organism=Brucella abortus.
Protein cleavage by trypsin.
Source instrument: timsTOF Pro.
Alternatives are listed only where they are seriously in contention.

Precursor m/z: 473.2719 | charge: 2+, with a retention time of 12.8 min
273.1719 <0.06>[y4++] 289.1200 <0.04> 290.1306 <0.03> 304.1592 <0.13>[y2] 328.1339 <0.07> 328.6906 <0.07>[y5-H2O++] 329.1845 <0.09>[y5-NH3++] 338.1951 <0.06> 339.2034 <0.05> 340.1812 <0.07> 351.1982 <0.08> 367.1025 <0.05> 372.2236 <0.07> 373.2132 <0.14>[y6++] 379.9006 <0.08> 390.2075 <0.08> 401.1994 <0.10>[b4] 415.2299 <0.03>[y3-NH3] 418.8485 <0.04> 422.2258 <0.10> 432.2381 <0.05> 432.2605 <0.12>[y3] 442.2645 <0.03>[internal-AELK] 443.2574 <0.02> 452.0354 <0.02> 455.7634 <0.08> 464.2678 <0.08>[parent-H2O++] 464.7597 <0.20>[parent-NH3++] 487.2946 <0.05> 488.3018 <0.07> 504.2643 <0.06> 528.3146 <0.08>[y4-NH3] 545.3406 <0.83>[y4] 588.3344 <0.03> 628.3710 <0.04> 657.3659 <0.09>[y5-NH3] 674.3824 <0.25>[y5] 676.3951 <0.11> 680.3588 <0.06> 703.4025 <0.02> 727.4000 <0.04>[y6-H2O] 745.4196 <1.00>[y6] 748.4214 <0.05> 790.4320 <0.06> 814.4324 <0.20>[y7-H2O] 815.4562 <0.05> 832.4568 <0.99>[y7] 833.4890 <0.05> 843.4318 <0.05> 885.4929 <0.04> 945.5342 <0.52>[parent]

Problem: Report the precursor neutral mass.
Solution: 944.529 Da, which is the difference m/z − 1.00728 multiplied by 2.

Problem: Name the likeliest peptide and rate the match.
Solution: LSAELKER
Assignment confidence: 0.99

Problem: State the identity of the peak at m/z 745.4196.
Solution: The ion at m/z 745.4196 is y6, corresponding to the last 6 residues (AELKER), charge 1+.

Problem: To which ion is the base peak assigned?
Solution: m/z 745.4196 is assigned as y6, that is, the last 6 residues (AELKER), charge 1+.

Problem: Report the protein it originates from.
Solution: isochorismatase (entB, F8WJU5), residues 253 to 260.